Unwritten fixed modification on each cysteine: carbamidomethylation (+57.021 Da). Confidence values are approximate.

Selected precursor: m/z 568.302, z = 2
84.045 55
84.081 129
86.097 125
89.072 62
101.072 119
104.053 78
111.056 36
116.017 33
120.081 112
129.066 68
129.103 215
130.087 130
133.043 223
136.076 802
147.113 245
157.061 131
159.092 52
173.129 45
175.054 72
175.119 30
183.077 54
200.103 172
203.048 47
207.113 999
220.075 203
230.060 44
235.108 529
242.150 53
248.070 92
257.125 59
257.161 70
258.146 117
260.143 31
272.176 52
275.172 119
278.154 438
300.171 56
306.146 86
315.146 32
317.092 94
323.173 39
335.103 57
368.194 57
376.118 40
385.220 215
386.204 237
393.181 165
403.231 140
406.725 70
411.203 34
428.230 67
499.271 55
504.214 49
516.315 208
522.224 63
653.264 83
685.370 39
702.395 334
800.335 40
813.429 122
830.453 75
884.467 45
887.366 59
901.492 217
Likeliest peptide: AYAQWIQQK
Estimated confidence: 0.99
Other possibilities: none found
PTMs: none
Explained intensity: 74%
Bonds covered: 7 of 8
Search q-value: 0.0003
Source protein: Ig-like domain-containing protein (A0A452U431)
Location: 49-57
Measured neutral mass: 1134.589 Da
Order not shown by the fragments: A1-Y2
Peak assignments: immonium Q-NH3 (84.045), immonium K-NH3 (84.081), immonium L/I (86.097), immonium Q (101.072), y1-H2O (129.103), y1-NH3 (130.087), immonium Y (136.076), y1 (147.113), immonium W (159.092), AQ internal (200.103), a2 (207.113), b2 (235.108), IQ internal (242.150), QQ internal (257.125), y2-H2O (257.161), y2-NH3 (258.146), WI-CO internal (272.176), y2 (275.172), a3 (278.154), WI internal (300.171), b3 (306.146), QW internal (315.146), y3-H2O (385.220), y3-NH3 (386.204), y3 (403.231), QWI internal (428.230), AQWI internal (499.271), y4 (516.315), y5-NH3 (685.370), y5 (702.395), y6-NH3 (813.429), y6 (830.453), y7-NH3 (884.467), y7 (901.492)

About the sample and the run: Source organism: Ursus arctos arctos. EDTA plasma denatured with deoxycholate, reduced, alkylated, 50K MWCO filtration, permeate trypsin digested, StageTip desalted; nanoLC (C18, 60 min gradient) Q Exactive HF, data-dependent top-20 HCD, positive mode. Conditions of this sample: material: blood plasma (EDTA); extract: 50K MWCO filter permeate. The digest was prepared with trypsin. Acquisition details: instrument Q Exactive HF, fragmentation HCD.